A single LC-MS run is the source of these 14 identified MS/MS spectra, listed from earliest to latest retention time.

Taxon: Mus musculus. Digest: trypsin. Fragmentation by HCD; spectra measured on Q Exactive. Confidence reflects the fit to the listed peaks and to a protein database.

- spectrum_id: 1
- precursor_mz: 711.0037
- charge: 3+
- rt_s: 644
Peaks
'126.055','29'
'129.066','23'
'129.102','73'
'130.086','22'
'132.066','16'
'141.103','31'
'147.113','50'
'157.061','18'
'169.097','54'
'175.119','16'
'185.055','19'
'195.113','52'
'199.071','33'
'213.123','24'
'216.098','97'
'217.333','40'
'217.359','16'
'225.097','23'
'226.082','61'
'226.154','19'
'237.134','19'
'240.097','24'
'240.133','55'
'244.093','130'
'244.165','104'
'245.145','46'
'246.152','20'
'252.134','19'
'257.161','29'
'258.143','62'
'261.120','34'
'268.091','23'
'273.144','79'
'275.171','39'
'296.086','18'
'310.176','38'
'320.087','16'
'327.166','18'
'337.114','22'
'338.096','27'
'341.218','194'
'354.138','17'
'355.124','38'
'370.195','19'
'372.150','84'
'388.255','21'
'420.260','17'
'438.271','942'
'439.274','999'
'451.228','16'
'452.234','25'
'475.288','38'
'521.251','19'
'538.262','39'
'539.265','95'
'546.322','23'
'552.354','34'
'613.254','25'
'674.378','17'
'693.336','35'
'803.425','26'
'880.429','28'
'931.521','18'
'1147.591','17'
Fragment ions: y1 +K at 147.113, y2 +Q at 275.171, y3 +L at 388.255, y4 +S at 475.288, y5 +A at 546.322, y6 +Q at 674.378, y7 +E at 803.425, y8 +K at 931.521, y10 +SE at 1147.591, y17++ at 880.429, b2 +NE at 244.093, b3 +Q at 372.150, y1-H2O at 129.102, y1-NH3 at 130.086, y2-H2O at 257.161, y2-NH3 at 258.143, b2-H2O at 226.082, b3-H2O at 354.138, b3-NH3 at 355.124, a2 at 216.098
Candidate sequences:
  NEQPAASGNDSEKEQASLQK, 0.99

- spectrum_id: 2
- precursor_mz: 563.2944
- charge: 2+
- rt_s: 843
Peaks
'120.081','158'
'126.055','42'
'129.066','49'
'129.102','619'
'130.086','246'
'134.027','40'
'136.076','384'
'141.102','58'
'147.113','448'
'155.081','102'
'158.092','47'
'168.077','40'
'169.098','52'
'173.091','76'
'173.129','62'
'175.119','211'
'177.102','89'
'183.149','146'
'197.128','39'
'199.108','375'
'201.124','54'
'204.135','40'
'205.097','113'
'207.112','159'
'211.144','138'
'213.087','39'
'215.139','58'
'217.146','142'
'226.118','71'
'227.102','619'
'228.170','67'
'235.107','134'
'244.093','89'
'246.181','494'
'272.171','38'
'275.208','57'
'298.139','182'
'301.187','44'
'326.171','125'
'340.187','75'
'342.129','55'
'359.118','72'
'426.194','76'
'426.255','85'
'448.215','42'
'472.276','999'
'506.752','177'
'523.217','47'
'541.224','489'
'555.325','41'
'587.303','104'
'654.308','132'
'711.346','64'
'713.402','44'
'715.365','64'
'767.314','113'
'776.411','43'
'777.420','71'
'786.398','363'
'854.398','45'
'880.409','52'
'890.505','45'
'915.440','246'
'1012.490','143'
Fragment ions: y1 +K at 147.113, y2 +V at 246.181, y4 +PE at 472.276, y5 +D at 587.303, y6 +Q at 715.365, y7 +A at 786.398, y8 +E at 915.440, y9 +P at 1012.490, y9++ at 506.752, b2 +IP at 211.144, b3 +E at 340.187, b6 +AQD at 654.308, b8 +PE at 880.409, y1-H2O at 129.102, y1-NH3 at 130.086, y2-H2O at 228.170, a2 at 183.149, PEA internal at 298.139, PEV internal at 326.171, DPE internal at 342.129, PEAQD internal at 541.224
Candidate sequences:
  IPEAQDPEVK, 0.99

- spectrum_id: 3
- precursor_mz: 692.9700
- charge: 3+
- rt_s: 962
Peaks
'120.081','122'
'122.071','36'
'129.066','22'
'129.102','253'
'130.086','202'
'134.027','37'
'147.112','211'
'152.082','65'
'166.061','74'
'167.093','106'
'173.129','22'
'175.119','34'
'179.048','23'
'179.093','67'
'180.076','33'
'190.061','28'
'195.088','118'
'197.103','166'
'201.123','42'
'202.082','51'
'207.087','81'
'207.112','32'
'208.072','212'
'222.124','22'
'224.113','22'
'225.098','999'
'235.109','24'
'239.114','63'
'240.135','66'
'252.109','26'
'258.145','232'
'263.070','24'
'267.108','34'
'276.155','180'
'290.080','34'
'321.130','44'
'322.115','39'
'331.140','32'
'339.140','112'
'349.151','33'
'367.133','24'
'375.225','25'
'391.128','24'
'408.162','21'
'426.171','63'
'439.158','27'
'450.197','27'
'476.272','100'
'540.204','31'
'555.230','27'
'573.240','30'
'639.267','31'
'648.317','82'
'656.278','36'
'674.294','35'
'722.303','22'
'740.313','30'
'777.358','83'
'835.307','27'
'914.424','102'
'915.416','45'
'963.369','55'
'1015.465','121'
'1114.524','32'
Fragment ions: y1 +K at 147.112, y2 +E at 276.155, y3 +V at 375.225, y4 +T at 476.272, y6 +GD at 648.317, y7 +E at 777.358, y8 +H at 914.424, y9 +T at 1015.465, y10 +V at 1114.524, b2 +SH at 225.098, b3 +N at 339.140, b4 +S at 426.171, b5 +F at 573.240, b6 +T at 674.294, b7 +C[+58.0055] at 835.307, b8 +Q at 963.369, y1-H2O at 129.102, y1-NH3 at 130.086, y2-H2O at 258.145, b2-H2O at 207.087, b3-H2O at 321.130, b3-NH3 at 322.115, b4-H2O at 408.162, b5-H2O at 555.230, b6-H2O at 656.278, a2 at 197.103, VT-CO internal at 173.129, VT internal at 201.123, NS internal at 202.082, SF-CO internal at 207.112, HN-CO internal at 224.113, SF internal at 235.109, TH internal at 239.114, HN internal at 252.109, TC[+58.0055] internal at 263.070, HE internal at 267.108, C[+58.0055]Q internal at 290.080, NSF-H2O internal at 331.140, NSF internal at 349.151, TC[+58.0055]Q internal at 391.128, HEGD internal at 439.158, NSFT internal at 450.197, imm(F) at 120.081
Candidate sequences:
  SHNSFTC[+58.0055]QVTHEGDTVEK, 0.90

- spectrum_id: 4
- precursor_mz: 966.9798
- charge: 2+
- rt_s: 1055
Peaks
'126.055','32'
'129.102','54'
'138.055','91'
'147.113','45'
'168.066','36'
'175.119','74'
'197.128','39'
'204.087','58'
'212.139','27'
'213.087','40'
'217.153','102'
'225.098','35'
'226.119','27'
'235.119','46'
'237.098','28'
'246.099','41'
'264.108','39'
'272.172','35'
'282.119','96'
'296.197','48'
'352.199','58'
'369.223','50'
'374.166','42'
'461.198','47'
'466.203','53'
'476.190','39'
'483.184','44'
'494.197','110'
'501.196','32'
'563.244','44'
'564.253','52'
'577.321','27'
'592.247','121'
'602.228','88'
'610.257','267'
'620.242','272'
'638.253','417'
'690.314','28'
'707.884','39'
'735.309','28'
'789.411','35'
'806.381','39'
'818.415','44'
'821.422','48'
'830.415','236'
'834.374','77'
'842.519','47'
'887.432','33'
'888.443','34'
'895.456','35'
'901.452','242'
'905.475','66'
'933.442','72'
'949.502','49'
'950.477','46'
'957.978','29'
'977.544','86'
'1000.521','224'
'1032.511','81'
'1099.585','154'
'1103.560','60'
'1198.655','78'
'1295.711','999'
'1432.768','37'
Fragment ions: y1 +R at 175.119, y2 +P at 272.172, y3 +P at 369.223, y8 at 830.415, y9 +A at 901.452, y10 +V at 1000.521, y11 +V at 1099.585, y12 +V at 1198.655, y13 +P at 1295.711, y14 +H at 1432.768, b6 at 501.196, b7 +H at 638.253, b8 +P at 735.309, b9 +V at 834.374, b10 +V at 933.442, b11 +V at 1032.511, y3-NH3 at 352.199, y14-H2O++ at 707.884, b6-H2O at 483.184, b7-H2O at 620.242, a7 at 610.257, a9 at 806.381, precursor-H2O++ at 957.978, PV internal at 197.128, PD internal at 213.087, SH internal at 225.098, HP internal at 235.119, GSH-H2O internal at 264.108, GSH internal at 282.119, PVV internal at 296.197, PDGSH internal at 494.197
Candidate sequences:
  GSPDGSHPVVVAPYSGGPPR, 0.99

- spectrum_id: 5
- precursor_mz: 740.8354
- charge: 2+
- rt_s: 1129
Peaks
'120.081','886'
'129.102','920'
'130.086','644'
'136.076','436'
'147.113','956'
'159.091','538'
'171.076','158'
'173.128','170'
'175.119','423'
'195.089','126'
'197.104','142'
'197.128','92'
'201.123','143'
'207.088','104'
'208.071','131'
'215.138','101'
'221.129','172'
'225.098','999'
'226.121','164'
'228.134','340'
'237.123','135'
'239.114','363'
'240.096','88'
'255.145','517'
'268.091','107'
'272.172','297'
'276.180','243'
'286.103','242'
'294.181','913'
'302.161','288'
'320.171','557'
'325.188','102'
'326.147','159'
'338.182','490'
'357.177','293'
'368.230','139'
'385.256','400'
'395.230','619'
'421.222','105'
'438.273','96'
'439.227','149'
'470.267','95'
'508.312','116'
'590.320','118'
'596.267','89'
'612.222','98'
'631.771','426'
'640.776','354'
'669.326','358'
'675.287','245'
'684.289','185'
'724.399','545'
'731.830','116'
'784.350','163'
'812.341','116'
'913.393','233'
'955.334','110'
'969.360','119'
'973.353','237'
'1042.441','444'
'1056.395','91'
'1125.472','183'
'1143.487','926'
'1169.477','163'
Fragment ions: y1 +K at 147.113, y2 +F at 294.181, y3 +T at 395.230, y4 +L at 508.312, y5 +C[+58.0055] at 669.326, y6 +D at 784.350, y7 +E at 913.393, y8 +E at 1042.441, y9 +T at 1143.487, y10++ +H at 640.776, y11++ +S at 684.289, b2 +IS at 201.123, b3 +H at 338.182, b4 +T at 439.227, b7 +EED at 812.341, b8 +C[+58.0055] at 973.353, y1-H2O at 129.102, y1-NH3 at 130.086, y9-H2O at 1125.472, y10-H2O++ at 631.771, y11-H2O++ at 675.287, b3-H2O at 320.171, b4-H2O at 421.222, b10-H2O at 1169.477, a2 at 173.128, precursor-H2O++ at 731.830, SH-CO internal at 197.104, LT-H2O internal at 197.128, SH-H2O internal at 207.088, LT internal at 215.138, SH internal at 225.098, HT internal at 239.114, SHT internal at 326.147, imm(F) at 120.081
Candidate sequences:
  ISHTEEDC[+58.0055]LTFK, 0.90

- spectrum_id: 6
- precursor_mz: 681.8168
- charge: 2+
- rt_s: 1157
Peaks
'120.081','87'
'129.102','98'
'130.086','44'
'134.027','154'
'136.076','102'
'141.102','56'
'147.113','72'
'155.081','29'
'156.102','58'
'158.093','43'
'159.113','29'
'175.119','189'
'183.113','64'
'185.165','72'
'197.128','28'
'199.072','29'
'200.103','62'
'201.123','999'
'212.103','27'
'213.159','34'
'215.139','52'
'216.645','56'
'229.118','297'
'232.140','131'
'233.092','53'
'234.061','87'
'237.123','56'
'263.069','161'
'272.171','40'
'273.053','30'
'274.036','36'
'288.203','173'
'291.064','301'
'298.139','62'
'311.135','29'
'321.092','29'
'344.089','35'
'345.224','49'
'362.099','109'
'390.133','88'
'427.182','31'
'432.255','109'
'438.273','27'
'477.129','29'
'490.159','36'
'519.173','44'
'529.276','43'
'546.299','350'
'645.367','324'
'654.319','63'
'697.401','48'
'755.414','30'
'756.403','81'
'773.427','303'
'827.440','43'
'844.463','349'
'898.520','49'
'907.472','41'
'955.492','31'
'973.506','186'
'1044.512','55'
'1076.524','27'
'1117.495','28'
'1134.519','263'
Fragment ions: y1 +R at 175.119, y2 +G at 232.140, y3 +L at 345.224, y4 +S at 432.255, y5 +N at 546.299, y6 +V at 645.367, y7 +Q at 773.427, y8 +A at 844.463, y9 +E at 973.506, y10 +C[+58.0055] at 1134.519, b2 +DI at 229.118, b3 +C[+58.0055] at 390.133, b4 +E at 519.173, y1-NH3 at 158.093, y5-NH3 at 529.276, y7-H2O at 755.414, y7-NH3 at 756.403, y8-NH3 at 827.440, y9-H2O at 955.492, y10-NH3 at 1117.495, a2 at 201.123, AQ internal at 200.103, C[+58.0055]E-CO internal at 263.069, C[+58.0055]E-H2O internal at 273.053, C[+58.0055]E internal at 291.064, C[+58.0055]EA-H2O internal at 344.089, C[+58.0055]EA internal at 362.099, C[+58.0055]EAQ internal at 490.159
Candidate sequences:
  DIC[+58.0055]EAQVNSLGR, 0.90

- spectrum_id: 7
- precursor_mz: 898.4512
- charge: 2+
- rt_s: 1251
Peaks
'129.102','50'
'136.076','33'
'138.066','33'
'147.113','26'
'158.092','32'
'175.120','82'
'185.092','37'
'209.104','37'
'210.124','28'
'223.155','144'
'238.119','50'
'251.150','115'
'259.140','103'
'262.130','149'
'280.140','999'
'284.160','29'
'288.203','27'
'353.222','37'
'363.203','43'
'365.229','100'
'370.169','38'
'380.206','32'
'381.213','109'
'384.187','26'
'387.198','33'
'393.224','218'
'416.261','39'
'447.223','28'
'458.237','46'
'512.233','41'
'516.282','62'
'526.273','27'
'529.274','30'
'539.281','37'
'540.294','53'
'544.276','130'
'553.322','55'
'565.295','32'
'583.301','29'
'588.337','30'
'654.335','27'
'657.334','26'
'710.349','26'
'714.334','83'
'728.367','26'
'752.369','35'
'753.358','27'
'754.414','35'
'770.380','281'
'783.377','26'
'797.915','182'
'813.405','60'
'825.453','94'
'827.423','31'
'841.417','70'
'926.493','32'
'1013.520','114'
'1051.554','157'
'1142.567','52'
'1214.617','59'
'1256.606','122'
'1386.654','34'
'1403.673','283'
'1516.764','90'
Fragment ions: y1 +R at 175.120, y2 +I at 288.203, y3 +Q at 416.261, y4 +H at 553.322, y5 +C[+58.0055] at 714.334, y6 +V at 813.405, y7 +L at 926.493, y8 +S at 1013.520, y9 +E at 1142.567, y10 +N at 1256.606, y11 +F at 1403.673, y12 +I at 1516.764, y13++ +H at 827.423, b3 +AAH at 280.140, b4 +I at 393.224, b5 +F at 540.294, b6 +N at 654.335, b7 +E at 783.377, y1-NH3 at 158.092, y11-NH3 at 1386.654, b3-H2O at 262.130, a4 at 365.229, AH internal at 209.104, HI-CO internal at 223.155, HI internal at 251.150
Candidate sequences:
  AAHIFNESLVC[+58.0055]HQIR, 0.90

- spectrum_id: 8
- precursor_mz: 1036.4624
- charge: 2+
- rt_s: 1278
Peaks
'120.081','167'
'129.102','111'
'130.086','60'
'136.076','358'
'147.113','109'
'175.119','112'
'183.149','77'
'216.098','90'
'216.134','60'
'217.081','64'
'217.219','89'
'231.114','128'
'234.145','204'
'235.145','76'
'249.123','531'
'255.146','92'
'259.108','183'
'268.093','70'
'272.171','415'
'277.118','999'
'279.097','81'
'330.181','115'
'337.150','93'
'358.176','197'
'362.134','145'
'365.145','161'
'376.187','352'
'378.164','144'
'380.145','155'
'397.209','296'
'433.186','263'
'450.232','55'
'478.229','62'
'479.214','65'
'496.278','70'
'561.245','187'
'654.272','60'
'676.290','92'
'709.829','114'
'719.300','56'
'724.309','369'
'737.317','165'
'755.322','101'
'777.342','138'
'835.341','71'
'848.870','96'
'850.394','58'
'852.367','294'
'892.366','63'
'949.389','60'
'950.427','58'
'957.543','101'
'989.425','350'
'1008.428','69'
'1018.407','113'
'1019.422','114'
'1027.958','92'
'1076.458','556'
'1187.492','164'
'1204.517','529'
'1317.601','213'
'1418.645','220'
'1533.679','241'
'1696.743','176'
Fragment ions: y1 +R at 175.119, y2 +P at 272.171, y3 +C[+58.0055] at 433.186, y4 +Q at 561.245, y5 +Y at 724.309, y6 +Q at 852.367, y7 +H at 989.425, y8 +S at 1076.458, y9 +Q at 1204.517, y10 +I at 1317.601, y11 +T at 1418.645, y11++ at 709.829, y12 +D at 1533.679, y13 +Y at 1696.743, y13++ at 848.870, b2 +EF at 277.118, b3 +V at 376.187, b5 +YD at 654.272, b6 +T at 755.322, y2-NH3 at 255.146, y6-NH3 at 835.341, y9-NH3 at 1187.492, b2-H2O at 259.108, b3-H2O at 358.176, b6-H2O at 737.317, b7-H2O at 850.394, b14-NH3++ at 892.366, a2 at 249.123, precursor-NH3++ at 1027.958, QS internal at 216.098, DT internal at 217.081, YD internal at 279.097, YDT-H2O internal at 362.134, VYD internal at 378.164, YDT internal at 380.145, VYDT internal at 479.214, imm(F) at 120.081, imm(Y) at 136.076
Candidate sequences:
  EFVYDTIQSHQYQC[+58.0055]PR, 0.90

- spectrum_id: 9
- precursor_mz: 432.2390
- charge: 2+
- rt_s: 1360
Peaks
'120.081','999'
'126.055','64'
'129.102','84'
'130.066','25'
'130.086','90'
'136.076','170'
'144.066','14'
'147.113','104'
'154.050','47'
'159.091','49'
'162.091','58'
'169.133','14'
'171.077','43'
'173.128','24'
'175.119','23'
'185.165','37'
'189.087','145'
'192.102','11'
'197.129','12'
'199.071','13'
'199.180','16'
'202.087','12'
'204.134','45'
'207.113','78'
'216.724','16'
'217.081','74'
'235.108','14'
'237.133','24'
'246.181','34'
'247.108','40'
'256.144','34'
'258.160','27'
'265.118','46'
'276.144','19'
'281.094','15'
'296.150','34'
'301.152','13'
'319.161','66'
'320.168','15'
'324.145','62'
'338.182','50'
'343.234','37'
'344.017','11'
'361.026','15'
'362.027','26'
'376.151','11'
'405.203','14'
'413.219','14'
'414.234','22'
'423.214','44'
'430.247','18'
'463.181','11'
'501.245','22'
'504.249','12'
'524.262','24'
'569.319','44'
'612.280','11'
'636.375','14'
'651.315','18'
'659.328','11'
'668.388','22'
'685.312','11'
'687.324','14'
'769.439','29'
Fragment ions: y1 +K at 147.113, y2 +V at 246.181, y3 +P at 343.234, y4 +C[+58.0055] at 504.249, y5 +F at 651.315, y1-H2O at 129.102, y1-NH3 at 130.086, a2 at 185.165, PV-CO internal at 169.133, PV internal at 197.129, imm(F) at 120.081
Candidate sequences:
  VLFC[+58.0055]PVK, 0.90

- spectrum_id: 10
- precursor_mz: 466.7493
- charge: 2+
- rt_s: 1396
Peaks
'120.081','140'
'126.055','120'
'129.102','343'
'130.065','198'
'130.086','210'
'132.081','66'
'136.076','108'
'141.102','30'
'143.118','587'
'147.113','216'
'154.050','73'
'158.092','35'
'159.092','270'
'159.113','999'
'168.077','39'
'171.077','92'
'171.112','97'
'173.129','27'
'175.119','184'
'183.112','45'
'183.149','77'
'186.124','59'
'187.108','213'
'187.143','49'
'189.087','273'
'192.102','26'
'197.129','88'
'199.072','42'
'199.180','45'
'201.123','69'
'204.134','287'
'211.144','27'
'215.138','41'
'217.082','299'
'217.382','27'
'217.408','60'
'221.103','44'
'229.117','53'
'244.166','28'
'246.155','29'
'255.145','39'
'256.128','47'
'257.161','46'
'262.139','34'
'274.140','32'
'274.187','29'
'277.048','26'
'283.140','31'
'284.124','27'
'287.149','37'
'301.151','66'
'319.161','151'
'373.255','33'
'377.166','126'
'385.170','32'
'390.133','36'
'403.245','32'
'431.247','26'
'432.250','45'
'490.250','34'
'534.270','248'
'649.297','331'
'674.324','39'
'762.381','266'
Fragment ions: y1 +R at 175.119, y2 +V at 274.187, y3 +V at 373.255, y4 +C[+58.0055] at 534.270, y5 +D at 649.297, y6 +I at 762.381, b2 +GI at 171.112, y1-NH3 at 158.092, y2-NH3 at 257.161, a2 at 143.118, IDC[+58.0055] internal at 390.133
Candidate sequences:
  GIIDC[+58.0055]VVR, 0.90

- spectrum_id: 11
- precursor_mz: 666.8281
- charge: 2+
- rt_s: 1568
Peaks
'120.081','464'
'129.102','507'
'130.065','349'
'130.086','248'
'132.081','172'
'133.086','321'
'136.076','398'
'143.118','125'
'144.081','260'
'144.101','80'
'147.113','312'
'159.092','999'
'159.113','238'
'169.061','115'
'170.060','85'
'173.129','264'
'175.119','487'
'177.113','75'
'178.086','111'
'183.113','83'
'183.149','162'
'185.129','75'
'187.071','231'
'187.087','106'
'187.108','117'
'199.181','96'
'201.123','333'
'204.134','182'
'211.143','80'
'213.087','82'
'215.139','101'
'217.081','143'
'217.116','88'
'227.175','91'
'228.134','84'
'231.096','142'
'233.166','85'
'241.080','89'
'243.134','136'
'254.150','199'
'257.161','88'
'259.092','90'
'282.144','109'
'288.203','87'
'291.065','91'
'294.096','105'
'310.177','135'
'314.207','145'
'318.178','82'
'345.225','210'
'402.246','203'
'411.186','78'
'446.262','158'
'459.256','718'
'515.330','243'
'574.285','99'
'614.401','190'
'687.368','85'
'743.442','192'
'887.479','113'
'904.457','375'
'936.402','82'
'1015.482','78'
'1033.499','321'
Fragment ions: y1 +R at 175.119, y2 +L at 288.203, y3 +N at 402.246, y4 +I at 515.330, y5 +V at 614.401, y6 +E at 743.442, y7 +C[+58.0055] at 904.457, y8 +E at 1033.499, b2 +EG at 187.071, y8-H2O at 1015.482, b2-H2O at 169.061, b3-H2O at 282.144, b4-H2O at 411.186
Candidate sequences:
  EGIEC[+58.0055]EVINLR, 0.90

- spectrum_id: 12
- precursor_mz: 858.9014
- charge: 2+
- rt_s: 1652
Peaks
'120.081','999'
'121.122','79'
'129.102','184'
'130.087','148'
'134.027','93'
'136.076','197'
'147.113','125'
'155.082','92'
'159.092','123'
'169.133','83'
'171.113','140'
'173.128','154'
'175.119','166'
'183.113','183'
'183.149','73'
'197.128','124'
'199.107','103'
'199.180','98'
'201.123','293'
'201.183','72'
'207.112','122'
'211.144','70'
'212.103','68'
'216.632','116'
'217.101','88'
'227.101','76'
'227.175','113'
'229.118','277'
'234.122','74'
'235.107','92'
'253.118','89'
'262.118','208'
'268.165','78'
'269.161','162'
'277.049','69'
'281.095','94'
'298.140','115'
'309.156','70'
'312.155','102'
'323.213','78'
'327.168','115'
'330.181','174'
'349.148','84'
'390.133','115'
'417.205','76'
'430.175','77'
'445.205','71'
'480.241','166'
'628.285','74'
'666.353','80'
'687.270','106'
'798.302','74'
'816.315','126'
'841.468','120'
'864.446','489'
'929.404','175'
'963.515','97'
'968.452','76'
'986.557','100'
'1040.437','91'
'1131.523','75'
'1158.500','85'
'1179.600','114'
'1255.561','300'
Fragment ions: y2 +HI at 269.161, y3 +C[+58.0055] at 430.175, y5 +EQ at 687.270, y6 +E at 816.315, y7 +L at 929.404, y9 +TQ at 1158.500, y10 +P at 1255.561, y10++ at 628.285, b2 +LS at 201.123, y6-H2O at 798.302, y8-NH3 at 1040.437, b2-H2O at 183.113, b3-H2O at 330.181, b4-NH3 at 445.205, a2 at 173.128, PTQ-H2O internal at 309.156, PTQ internal at 327.168, SFN internal at 349.148, imm(F) at 120.081
Candidate sequences:
  LSFNPTQLEEQC[+58.0055]HI, 0.90

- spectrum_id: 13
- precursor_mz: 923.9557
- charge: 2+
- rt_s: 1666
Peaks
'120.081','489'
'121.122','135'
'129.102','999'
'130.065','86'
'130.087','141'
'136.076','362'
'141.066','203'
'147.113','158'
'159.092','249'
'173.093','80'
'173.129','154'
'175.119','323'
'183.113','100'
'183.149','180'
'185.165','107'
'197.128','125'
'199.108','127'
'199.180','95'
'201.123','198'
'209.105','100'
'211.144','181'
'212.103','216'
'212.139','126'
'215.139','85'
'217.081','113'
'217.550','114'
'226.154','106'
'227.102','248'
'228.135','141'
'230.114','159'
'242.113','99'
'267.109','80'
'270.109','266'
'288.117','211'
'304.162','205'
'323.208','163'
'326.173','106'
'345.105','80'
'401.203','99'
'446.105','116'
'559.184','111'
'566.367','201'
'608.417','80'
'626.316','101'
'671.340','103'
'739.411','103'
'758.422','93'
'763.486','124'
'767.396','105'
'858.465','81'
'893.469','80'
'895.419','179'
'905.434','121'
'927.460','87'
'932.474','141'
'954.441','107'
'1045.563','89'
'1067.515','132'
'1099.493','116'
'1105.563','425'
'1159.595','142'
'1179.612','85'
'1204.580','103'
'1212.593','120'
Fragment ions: y1 +R at 175.119, y8 at 954.441, y9 +L at 1067.515, y10 +H at 1204.580, b2 +SE at 217.081, b3 +A at 288.117, b4 +I at 401.203, b8 at 893.469, b3-H2O at 270.109, imm(F) at 120.081
Candidate sequences:
  SEAIIEHLC[+58.0055]ASEFALR, 0.90

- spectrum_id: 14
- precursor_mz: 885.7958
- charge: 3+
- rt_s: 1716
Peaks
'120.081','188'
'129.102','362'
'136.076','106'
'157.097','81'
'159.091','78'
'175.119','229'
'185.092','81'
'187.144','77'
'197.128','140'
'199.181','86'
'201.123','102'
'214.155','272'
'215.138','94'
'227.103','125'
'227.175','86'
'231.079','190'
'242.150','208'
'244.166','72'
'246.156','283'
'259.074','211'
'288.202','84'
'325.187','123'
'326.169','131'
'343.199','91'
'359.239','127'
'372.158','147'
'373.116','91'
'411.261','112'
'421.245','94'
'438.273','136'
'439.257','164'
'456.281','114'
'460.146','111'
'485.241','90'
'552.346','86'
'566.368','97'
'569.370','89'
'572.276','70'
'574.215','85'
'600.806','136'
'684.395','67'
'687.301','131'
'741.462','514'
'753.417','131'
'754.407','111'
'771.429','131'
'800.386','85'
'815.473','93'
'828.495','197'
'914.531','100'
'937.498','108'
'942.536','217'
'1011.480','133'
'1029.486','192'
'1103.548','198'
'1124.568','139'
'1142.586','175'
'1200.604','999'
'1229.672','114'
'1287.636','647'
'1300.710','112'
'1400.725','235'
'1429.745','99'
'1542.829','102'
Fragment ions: y1 +R at 175.119, y2 +L at 288.202, y3 +A at 359.239, y7 at 741.462, y8 +S at 828.495, y9 +N at 942.536, y10 +C[+58.0055] at 1103.548, y11 +P at 1200.604, y11++ at 600.806, y12 +S at 1287.636, y13 +I at 1400.725, b2 +QI at 242.150, b3 +T at 343.199, b4 +I at 456.281, b5 +I at 569.370, b6 +D at 684.395, b7 +S at 771.429, b9 +PC[+58.0055] at 1029.486, b10 +L at 1142.586, b3-H2O at 325.187, b3-NH3 at 326.169, b4-H2O at 438.273, b4-NH3 at 439.257, b5-NH3 at 552.346, b7-H2O at 753.417, b7-NH3 at 754.407, b9-H2O at 1011.480, b10-H2O at 1124.568, a2 at 214.155, SP-CO internal at 157.097, SP internal at 185.092, IT-CO internal at 187.144, IT-H2O internal at 197.128, II-CO internal at 199.181, IS internal at 201.123, IT internal at 215.138, II internal at 227.175, PC[+58.0055]-CO internal at 231.079, PC[+58.0055] internal at 259.074, PC[+58.0055]L internal at 372.158, PC[+58.0055]N internal at 373.116, IISP internal at 411.261, SPC[+58.0055]N internal at 460.146, PC[+58.0055]LI internal at 485.241
Candidate sequences:
  QITIIDSPC[+58.0055]LIISPC[+58.0055]NSPTALALR, 0.90